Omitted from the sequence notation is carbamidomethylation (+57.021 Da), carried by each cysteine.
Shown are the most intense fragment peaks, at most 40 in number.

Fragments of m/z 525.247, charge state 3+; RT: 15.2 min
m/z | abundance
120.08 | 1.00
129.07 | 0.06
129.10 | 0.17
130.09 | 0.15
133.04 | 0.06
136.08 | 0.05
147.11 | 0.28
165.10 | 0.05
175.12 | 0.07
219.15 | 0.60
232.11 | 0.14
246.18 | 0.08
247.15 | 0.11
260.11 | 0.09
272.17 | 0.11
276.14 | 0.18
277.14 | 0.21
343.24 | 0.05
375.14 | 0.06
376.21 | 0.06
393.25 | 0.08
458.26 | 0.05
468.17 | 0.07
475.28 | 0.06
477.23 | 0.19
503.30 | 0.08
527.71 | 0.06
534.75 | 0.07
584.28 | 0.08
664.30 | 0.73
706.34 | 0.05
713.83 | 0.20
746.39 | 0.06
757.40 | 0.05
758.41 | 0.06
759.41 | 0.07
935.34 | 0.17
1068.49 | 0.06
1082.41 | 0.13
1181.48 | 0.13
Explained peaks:
147.11: y1 +K
246.18: y2 +V
393.25: y3 +F
477.23: y7(2+)
1068.49: y8 +D
534.75: y8(2+)
584.28: y9(2+) +V
664.30: y10(2+) +C
713.83: y11(2+) +V
247.15: b2 +FV
1181.48: b9
129.10: y1-18
130.09: y1-17
219.15: a2
232.11: int. VC-28
260.11: int. VC
375.14: int. CVD
120.08: imm F
133.04: imm C(cam)
Proposed peptide: FVCVDCREDFVK
Confidence: 99%
Calculated monoisotopic mass: 1572.7065 Da | Intensity explained: 71% | Cleavages seen: 8 of 11 | Neutral mass: 1572.719 Da

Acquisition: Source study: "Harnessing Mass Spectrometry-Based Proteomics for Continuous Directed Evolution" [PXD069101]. Source organism: Saccharomyces cerevisiae. Sample conditions: method: nano C18 LC, Orbitrap Fusion DDA, label-free. The digest was prepared with trypsin. MS/MS fragmentation: HCD.